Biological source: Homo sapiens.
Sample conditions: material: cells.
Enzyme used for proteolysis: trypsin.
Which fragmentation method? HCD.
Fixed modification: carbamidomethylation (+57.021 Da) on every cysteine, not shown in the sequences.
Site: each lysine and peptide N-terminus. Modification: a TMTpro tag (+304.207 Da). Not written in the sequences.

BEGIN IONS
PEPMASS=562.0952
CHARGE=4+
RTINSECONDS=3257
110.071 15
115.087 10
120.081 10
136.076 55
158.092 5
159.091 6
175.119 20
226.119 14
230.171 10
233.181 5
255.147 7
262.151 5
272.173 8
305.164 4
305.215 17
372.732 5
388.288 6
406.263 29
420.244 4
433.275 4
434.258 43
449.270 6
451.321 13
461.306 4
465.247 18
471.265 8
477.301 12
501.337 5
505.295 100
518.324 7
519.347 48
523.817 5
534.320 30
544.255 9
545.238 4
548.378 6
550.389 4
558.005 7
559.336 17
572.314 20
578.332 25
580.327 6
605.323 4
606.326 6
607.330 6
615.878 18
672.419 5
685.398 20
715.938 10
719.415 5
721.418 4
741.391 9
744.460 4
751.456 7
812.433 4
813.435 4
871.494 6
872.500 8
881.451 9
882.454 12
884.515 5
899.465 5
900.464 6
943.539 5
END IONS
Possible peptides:
1. TLPQASLLASTGPRPK	99%
Mods: only the fixed ones | Chemical formula: C88[13C]14H175N23[15N]4O28 | Mass error: +2.9 ppm | Intensity explained: 24% | Bond coverage: 10 of 15 | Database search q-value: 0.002 | Source protein: snRNA-activating protein complex subunit 4 (SNAPC4, Q5SXM2) | Organism: Homo sapiens | Observed mass: 2244.352 Da | Residues whose order the peaks leave open: P3-Q4, S10-R14
Peak identities: y1 = 451.321, y2 = 548.378, y7 2+ = 523.817, y8 2+ = 559.336, y9 2+ = 615.878, y10 2+ = 672.419, y11 2+ = 715.938, y12 2+ = 751.456, b1 = 406.263, b2 = 519.347, b4 = 744.460, b2-H2O = 501.337, b6-H2O = 884.515, intact tag = 305.215